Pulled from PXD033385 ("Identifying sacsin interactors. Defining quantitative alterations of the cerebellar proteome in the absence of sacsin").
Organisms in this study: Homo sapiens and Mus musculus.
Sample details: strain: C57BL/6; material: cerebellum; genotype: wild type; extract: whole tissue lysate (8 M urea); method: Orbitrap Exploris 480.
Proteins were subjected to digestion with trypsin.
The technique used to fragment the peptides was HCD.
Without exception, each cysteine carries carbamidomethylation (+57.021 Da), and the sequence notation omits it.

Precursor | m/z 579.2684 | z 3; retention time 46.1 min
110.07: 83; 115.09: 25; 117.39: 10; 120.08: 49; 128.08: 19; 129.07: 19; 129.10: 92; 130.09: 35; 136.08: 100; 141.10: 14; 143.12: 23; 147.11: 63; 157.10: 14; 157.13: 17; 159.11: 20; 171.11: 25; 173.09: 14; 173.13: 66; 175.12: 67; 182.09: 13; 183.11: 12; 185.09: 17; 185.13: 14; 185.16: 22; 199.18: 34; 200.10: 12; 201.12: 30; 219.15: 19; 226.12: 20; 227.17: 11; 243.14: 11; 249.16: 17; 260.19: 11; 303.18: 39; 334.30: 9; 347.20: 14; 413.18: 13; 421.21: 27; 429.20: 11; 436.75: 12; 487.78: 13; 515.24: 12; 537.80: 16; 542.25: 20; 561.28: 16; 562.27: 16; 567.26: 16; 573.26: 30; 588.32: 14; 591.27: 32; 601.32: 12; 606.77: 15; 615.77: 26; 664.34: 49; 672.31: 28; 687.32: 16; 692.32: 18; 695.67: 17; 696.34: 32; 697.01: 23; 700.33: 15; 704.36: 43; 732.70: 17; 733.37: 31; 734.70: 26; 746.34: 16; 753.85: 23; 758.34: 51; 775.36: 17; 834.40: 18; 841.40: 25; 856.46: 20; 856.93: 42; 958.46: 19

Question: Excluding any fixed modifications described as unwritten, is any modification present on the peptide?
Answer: The answer is no.

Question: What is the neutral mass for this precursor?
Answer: 1734.783 Da, calculated as (m/z − 1.00728) × 3.

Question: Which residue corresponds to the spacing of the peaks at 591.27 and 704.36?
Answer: They sit 113.09 apart, and that matches leucine or isoleucine (L/I) (residue mass 113.08).

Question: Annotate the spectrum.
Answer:
  175.12 y1
  347.20 y3
  591.27 y5
  704.36 y6
  841.40 y7
  421.21 y7^2+
  615.77 y10^2+
  672.31 y11^2+
  753.85 y12^2+
  573.26 b9^2+
  687.32 y6-NH3
  542.25 y9-H2O^2+
  606.77 y10-H2O^2+
  746.34 b6-H2O
  110.07 immonium H
  136.08 immonium Y

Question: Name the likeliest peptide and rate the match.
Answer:
1) QTYLEEMHLEDATR: 99%

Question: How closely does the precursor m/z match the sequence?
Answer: Theory gives m/z 579.2700; the error is then -2.8 ppm.

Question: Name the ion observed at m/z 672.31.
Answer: The peak at m/z 672.31 is y11^2+: the last 11 residues (LEEMHLEDATR), charge 2+.

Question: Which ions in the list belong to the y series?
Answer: y1, y3, y5, y6, y7, y10, y11 and y12.